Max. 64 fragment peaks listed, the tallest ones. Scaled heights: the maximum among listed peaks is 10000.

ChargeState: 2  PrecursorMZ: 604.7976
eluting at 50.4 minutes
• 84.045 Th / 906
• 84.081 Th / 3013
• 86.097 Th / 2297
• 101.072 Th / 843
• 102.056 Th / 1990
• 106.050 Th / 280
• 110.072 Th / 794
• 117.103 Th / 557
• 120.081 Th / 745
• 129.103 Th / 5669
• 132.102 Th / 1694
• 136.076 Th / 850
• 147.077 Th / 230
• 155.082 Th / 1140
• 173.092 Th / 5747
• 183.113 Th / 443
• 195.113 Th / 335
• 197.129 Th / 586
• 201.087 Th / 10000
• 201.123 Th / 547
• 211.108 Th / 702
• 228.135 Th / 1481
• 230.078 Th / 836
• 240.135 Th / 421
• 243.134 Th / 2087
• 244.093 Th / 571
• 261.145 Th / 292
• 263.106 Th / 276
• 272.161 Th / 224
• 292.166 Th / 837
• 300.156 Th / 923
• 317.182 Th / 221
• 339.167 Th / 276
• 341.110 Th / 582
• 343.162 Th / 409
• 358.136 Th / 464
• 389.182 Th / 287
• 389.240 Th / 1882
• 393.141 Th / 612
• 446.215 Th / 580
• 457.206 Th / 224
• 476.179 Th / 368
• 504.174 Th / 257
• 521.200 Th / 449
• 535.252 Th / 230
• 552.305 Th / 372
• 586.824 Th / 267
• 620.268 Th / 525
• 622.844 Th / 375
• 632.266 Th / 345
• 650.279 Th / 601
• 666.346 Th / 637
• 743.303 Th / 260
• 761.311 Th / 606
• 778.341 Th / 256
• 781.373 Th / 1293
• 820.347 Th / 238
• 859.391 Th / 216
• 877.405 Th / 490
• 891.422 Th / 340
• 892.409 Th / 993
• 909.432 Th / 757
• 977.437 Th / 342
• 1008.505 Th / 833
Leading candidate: AEVQDNYKEL - 99%
Modifications: none
Molecular formula: C52H81N13O20
Calculated monoisotopic mass: 1207.5721 Da
Precursor error: +7.1 ppm
Matched intensity: 70%
Bond coverage: 8 of 9
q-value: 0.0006
From protein: Tax1-binding protein 1 (TAX1BP1, Q86VP1)
Protein positions: 581-590
Species: Homo sapiens
Precursor neutral mass: 1207.581 Da
Order taken from the database: A1-E2
Marked peaks: imm E-H2O 84.045 | imm K-NH3 84.081 | imm L/I 86.097 | imm Q 101.072 | imm E 102.056 | y1+ 132.102 | imm Y 136.076 | a2+ 173.092 | b2+ 201.087 | int. VQ 228.135 | int. DN 230.078 | y2-H2O+ 243.134 | int. QD 244.093 | y2+ 261.145 | a3+ 272.161 | int. YK 292.166 | b3+ 300.156 | int. VQD 343.162 | int. QDN 358.136 | y3+ 389.240 | int. DNY 393.141 | y7-H2O++ 446.215 | int. VQDN 457.206 | int. QDNY 521.200 | int. NYKE 535.252 | y4+ 552.305 | y5+ 666.346 | y6+ 781.373 | b7+ 820.347 | y7-H2O+ 891.422 | y7-NH3+ 892.409 | y7+ 909.432 | y8+ 1008.505

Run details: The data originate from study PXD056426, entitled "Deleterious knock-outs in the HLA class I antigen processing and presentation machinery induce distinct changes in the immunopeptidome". Sample source (organism): Homo sapiens. The study examines how knocking out single genes of the HLA class I antigen processing and presentation machinery (B2M, TAP1, TAP2, TAPBP, IRF2, PDIA3, ERAP1, GANAB, SPPL3, CANX, CALR) in isogenic HAP1 cells changes the presented immunopeptidome compared with wild type cells. Three biological replicates per clone were immunoprecipitated for HLA-I peptides and measured by DDA and DIA, alongside shotgun proteomics. Sample details: strain: HAP1; material: cultured cells; extract: HLA class I immunopeptides (W6/32 immunoprecipitation). Measurement was carried out with no protease digestion. The spectra come from Q Exactive HF, and fragmentation was by HCD.